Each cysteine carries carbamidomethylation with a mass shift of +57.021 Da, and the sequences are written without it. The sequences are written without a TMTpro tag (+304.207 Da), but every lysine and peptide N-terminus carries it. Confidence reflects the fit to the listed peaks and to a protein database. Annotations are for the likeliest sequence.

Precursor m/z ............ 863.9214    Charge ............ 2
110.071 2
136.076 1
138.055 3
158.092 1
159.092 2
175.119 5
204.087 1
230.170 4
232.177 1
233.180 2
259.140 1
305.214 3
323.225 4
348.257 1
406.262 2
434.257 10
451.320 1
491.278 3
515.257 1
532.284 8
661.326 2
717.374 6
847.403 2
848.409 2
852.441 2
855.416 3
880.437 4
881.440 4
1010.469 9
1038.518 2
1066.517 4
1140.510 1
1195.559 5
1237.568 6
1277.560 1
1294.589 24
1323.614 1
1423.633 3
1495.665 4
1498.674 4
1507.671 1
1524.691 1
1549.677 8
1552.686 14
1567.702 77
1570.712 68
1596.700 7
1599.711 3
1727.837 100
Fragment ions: 136.076: imm Y, 158.092: y1-NH3, 159.092: imm W, 175.119: y1, 259.140: y2-NH3, 305.214: intact tag, 406.262: a1, 434.257: b1, 491.278: b2, 515.257: y4-NH3, 532.284: y4, 661.326: y5, 717.374: b4, 847.403: y6, 848.409: y6 13C, 852.441: a5, 855.416: precursor-NH3(2+), 880.437: b5, 881.440: b5 13C, 1010.469: y7, 1038.518: a6, 1066.517: b6, 1195.559: b7, 1323.614: b8
Putative peptide: EGPEYWEQQTR
ID confidence: confident
Not ruled out: none close
PTMs: only the fixed ones | Chemical formula: C70[13C]7H112N18[15N]2O25 | Monoisotopic mass: 1725.8283 Da | Precursor error: -0.0 ppm | Bond coverage: 8 of 10 | Order not fixed by the main ion series: P3-E4, Q9-T10

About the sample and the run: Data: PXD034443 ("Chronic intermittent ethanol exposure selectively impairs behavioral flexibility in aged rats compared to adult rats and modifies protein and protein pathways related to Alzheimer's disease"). Organism of origin: Rattus norvegicus. Experimental condition: material: hippocampus; time: aged (70 weeks old at start); tmt mix: ethanol gavage and water gavage rats; fraction: 9. Cleavage enzyme: trypsin. The mass spectrometer was Q Exactive HF.